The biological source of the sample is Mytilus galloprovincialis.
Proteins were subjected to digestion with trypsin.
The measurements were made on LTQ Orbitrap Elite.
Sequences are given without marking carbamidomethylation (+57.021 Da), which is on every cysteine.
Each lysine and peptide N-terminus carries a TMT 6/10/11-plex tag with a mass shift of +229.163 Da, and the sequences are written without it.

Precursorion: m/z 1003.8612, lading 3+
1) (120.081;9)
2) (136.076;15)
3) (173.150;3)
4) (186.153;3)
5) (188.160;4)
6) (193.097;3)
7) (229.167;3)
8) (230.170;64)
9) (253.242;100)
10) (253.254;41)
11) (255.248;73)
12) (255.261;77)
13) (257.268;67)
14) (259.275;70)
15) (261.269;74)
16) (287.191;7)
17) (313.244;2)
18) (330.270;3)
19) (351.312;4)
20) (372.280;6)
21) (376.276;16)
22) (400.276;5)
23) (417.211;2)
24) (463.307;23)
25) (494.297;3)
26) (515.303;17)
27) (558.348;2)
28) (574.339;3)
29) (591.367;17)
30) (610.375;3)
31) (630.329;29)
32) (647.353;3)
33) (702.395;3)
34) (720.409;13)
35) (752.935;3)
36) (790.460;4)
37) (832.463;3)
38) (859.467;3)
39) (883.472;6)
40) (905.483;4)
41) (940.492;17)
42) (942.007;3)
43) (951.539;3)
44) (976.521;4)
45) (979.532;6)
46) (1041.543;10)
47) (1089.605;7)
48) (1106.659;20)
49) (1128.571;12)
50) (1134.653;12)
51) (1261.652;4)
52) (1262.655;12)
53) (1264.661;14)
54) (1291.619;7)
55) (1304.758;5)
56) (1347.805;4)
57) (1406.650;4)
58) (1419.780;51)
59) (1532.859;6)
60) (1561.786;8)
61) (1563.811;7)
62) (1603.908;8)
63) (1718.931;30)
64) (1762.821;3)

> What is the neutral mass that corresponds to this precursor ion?
The calculation (m/z − 1.00728) × 3 returns 3008.562 Da.

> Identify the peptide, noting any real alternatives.
- GIDDKFIGDLADYSTGYEQSK [very high]

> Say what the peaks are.
376.276 y1, 463.307 y2, 591.367 y3, 720.409 y4, 883.472 y5, 940.492 y6, 1041.543 y7, 1128.571 y8, 1406.650 y10, 1762.821 y14, 287.191 b1, 400.276 b2, 515.303 b3, 630.329 b4, 494.297 b5^2, 1134.653 b6, 1304.758 b8, 1419.780 b9, 1532.859 b10, 1603.908 b11, 1718.931 b12, 574.339 y3-NH3, 702.395 y4-H2O, 372.280 a2, 1106.659 a6, 120.081 F immonium, 136.076 Y immonium, 230.170 cleaved tag

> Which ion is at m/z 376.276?
The peak at m/z 376.276 is y1: the last residue (K), charge 1+.

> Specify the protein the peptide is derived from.
Reverse transcriptase domain-containing protein (MGAL_10B089913, A0A8B6BZ12), residues 525 to 545.

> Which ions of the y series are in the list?
y1, y2, y3, y4, y5, y6, y7, y8, y10 and y14.

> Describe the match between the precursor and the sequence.
Using the theoretical m/z of 1003.8602, one obtains an error of +1.0 ppm.